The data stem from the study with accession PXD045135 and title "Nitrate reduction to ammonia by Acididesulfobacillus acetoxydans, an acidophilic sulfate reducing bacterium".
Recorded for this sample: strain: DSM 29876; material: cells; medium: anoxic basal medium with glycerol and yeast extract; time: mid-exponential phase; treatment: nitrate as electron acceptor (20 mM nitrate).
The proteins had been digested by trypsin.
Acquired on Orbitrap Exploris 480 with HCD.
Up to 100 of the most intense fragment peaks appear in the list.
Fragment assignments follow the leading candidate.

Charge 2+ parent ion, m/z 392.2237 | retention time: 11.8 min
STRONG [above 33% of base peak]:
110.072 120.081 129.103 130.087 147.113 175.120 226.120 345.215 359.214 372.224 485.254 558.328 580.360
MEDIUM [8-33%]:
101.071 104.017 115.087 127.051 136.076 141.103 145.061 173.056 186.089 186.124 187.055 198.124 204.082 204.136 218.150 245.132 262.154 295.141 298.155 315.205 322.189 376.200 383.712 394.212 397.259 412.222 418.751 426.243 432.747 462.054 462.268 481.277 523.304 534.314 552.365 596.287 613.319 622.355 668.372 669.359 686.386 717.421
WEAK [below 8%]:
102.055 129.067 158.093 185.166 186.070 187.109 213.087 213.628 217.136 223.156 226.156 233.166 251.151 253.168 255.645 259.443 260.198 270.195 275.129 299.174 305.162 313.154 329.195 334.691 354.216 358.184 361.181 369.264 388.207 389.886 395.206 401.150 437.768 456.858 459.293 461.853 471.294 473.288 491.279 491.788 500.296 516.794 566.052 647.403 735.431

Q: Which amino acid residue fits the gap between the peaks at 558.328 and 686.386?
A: Gap: 128.058 | Match: glutamine (Q) | Residue mass: 128.059

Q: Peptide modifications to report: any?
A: No, there is none to report.

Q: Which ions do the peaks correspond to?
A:
y1: 147.113
y2: 204.136
y4: 372.224
y5: 471.294
y6: 558.328
y7: 686.386
b2: 226.120
b3: 313.154
b4: 412.222
y1-H2O: 129.103
y1-NH3: 130.087
y2-H2O: 186.124
y2-NH3: 187.109
y4-H2O: 354.216
y7-H2O: 668.372
y7-NH3: 669.359
y7-H2O(2+): 334.691
b3-H2O: 295.141
b4-H2O: 394.212
a2: 198.124
precursor-NH3(2+): 383.712
imm(Q): 101.071

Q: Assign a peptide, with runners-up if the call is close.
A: PQSVPAGK
How sure: very strong
Not ruled out: none in contention

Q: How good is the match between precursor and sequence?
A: Since the calculated m/z is 392.2216, the error works out to +5.3 ppm.

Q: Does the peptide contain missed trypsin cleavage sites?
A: No site was missed.

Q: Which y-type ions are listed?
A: y1, y2, y4, y5, y6 and y7.